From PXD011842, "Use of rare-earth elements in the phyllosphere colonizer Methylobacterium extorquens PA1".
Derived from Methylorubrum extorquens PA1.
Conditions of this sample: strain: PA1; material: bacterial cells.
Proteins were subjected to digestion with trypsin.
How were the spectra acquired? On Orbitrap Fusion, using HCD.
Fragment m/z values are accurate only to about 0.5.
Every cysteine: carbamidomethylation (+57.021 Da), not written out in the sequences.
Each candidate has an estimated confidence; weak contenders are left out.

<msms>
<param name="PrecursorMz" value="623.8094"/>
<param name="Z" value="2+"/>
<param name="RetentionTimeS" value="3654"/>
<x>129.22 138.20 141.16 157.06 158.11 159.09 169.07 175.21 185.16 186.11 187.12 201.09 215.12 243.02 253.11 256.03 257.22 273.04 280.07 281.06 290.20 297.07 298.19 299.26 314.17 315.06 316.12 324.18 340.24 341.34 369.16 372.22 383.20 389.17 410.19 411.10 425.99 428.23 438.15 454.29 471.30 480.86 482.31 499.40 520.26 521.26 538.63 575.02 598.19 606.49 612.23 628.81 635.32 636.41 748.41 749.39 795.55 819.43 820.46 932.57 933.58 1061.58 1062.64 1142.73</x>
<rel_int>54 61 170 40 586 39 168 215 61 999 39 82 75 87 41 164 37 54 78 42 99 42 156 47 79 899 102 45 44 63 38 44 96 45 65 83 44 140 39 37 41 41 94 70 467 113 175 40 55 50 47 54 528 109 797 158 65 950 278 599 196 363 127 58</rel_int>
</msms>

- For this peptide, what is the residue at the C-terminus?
  Arginine, written R.

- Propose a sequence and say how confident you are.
  NAELALDMVDR (prob. 99%)

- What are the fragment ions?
    175.21 y1
  290.20 y2
  389.17 y3
  520.26 y4
  635.32 y5
  748.41 y6
  819.43 y7
  932.57 y8
  1061.58 y9
  186.11 b2
  315.06 b3
  428.23 b4
  499.40 b5
  612.23 b6
  157.06 y1-H2O
  372.22 y3-NH3
  169.07 b2-NH3
  297.07 b3-H2O
  298.19 b3-NH3
  411.10 b4-NH3
  482.31 b5-NH3
  158.11 a2
  471.30 a5
  521.26 y4 isotope
  636.41 y5 isotope
  749.39 y6 isotope
  820.46 y7 isotope
  933.58 y8 isotope
  1062.64 y9 isotope

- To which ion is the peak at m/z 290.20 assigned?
  m/z 290.20: y2, the last 2 residues (DR), charge 1+.